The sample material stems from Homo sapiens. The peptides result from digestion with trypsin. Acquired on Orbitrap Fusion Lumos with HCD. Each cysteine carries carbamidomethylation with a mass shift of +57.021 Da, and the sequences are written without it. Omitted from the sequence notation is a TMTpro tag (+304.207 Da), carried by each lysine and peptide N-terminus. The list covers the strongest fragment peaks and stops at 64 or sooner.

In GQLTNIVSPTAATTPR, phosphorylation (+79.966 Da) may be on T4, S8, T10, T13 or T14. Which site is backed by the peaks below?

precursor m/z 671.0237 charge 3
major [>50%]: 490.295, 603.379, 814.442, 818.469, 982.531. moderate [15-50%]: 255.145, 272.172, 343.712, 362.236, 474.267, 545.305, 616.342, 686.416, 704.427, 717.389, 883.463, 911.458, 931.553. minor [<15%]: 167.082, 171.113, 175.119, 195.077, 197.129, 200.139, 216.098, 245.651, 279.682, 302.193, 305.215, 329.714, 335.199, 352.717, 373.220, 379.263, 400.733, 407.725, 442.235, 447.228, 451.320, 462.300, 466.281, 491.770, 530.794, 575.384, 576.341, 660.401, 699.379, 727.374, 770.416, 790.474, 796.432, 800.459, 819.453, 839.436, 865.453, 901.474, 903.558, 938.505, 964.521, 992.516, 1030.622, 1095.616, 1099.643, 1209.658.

Checked against y_8^2 at 407.725, y_7 at 717.389 and y_8 at 814.442: S8 fits, no fit for T10. b_4 at 704.427, b_5 at 818.469 and b_6 at 931.553 will fit S8 but will not fit T4. The site that agrees with y_6 at 616.342, y_7 at 717.389 and y_8 at 814.442 is S8 and not T13. The modification sits at S8, so the peptide is GQLTNIVS[Phospho]PTAATTPR.

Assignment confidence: confident, 99%
Peak labels: y_1 at 175.12, y_2 at 272.17, y_3 at 373.22, y_4 at 474.27, y_5 at 545.31, y_6 at 616.34, y_7 at 717.39, y_8 at 814.44, y_8^2 at 407.73, b_1 at 362.24, b_2 at 490.30, b_3 at 603.38, b_4 at 704.43, b_5 at 818.47, b_6 at 931.55, b_7 at 1030.62, y_2-17 at 255.15, y_7-18 at 699.38, y_8-18 at 796.43, y_9-98 at 883.46, y_9-98^2 at 442.24, y_10-98 at 982.53, y_10-98^2 at 491.77, y_11-98 at 1095.62, y_12-98 at 1209.66, b_4-18 at 686.42, b_5-18 at 800.46, b_8-98 at 1099.64, a_2 at 462.30, a_3 at 575.38, a_5 at 790.47, a_6 at 903.56, internal-TN at 216.10, tag ion at 305.22